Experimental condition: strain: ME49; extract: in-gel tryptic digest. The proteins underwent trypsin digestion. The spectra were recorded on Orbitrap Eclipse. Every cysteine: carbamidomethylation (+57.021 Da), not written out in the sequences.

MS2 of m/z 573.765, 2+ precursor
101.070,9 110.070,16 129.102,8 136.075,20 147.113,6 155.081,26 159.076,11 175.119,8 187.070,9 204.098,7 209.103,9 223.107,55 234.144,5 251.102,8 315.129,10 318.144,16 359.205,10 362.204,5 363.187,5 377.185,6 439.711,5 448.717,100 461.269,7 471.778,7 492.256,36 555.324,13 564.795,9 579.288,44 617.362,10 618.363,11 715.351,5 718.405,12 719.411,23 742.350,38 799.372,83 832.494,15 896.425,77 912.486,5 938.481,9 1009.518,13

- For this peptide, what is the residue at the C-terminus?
  Arginine [R].

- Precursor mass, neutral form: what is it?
  The expression (m/z − 1.00728) × 2 evaluates to 1145.515 Da.

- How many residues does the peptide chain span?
  A total of 10 residues.

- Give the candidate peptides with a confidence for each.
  {"SYPGYSPYGR": 0.99}

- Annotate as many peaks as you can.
  175.119: y1+, 492.256: y4+, 579.288: y5+, 742.350: y6+, 799.372: y7+, 896.425: y8+, 448.717: y8++, 251.102: b2+, 439.711: y8-H2O++, 223.107: a2+, 155.081: internal-PG, 318.144: internal-YPG, 136.075: Imm-Y

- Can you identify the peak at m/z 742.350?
  The ion at m/z 742.350 is y6+, corresponding to the last 6 residues (YSPYGR), charge 1+.